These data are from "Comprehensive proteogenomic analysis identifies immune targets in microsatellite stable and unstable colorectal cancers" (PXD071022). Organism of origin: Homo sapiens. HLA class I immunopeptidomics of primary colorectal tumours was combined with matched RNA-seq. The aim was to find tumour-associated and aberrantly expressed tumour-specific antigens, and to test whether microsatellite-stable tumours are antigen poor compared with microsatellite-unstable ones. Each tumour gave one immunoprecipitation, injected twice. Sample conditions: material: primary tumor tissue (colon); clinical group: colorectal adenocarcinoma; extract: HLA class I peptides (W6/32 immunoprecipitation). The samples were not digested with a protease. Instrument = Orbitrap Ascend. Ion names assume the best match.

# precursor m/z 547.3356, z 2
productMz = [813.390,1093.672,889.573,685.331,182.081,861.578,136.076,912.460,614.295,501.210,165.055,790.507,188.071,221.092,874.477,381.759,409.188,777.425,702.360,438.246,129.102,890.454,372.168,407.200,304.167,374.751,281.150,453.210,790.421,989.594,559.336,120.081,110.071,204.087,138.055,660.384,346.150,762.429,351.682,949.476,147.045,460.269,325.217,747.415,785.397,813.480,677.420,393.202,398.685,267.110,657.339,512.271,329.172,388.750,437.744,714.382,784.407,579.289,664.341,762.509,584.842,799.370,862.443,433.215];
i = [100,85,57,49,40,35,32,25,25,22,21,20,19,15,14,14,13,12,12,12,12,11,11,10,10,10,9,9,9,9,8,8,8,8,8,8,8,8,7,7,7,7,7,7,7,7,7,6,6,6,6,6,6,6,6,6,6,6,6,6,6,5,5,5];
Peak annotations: y2 = 304.167; b6 = 677.420; b7 = 790.507; b8 = 889.573; b6-17 = 660.384; a7 = 762.509; a8 = 861.578; immonium H = 110.071
Putative IDs: {"AARKHILVW": 0.90}
Theoretical neutral mass: 1092.6556 Da
Explained intensity: 16%
Bonds covered: 3 of 8
Protein: Synaptic plasticity regulator PANTS (C22orf39, Q6P5X5)
Measured neutral mass: 1092.657 Da
Probable second peptide in the scan: GSSDSTVRVW (2+, m/z 547.27): y3 = 460.269; y4 = 559.336; y6 = 747.415; y7 = 862.443; y8 = 949.476